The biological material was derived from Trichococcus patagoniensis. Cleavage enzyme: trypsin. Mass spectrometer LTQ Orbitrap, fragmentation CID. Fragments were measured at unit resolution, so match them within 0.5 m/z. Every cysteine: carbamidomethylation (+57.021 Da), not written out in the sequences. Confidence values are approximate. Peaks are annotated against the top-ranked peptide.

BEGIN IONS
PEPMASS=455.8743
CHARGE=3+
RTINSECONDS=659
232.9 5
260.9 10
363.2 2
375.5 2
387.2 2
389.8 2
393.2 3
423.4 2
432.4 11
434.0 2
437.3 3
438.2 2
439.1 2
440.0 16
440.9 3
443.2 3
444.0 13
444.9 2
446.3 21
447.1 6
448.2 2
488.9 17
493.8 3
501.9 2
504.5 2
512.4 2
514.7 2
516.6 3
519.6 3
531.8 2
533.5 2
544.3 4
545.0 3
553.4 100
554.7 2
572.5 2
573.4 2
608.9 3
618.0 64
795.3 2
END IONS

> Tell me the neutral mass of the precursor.
Subtract 1.00728 from the m/z and multiply the result by 3: 1364.601 Da.

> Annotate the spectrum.
363.2 -> y3+ | 432.4 -> y7++ | 488.9 -> y8++ | 553.4 -> y9++ | 618.0 -> y10++ | 260.9 -> b2+ | 387.2 -> b6++

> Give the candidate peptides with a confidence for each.
#1 MEEINRDDSTR (firm, 99%)

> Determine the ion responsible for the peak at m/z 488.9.
m/z 488.9 represents y8++, namely the last 8 residues (INRDDSTR), charge 2+.

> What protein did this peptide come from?
Peptidoglycan-N-acetylmuramate O-acetyltransferase (C8U37_10926, A0A2T5IKB0), residues 427 to 437.

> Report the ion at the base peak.
The ion observed at m/z 553.4 is y9++. It represents the last 9 residues (EINRDDSTR), charge 2+.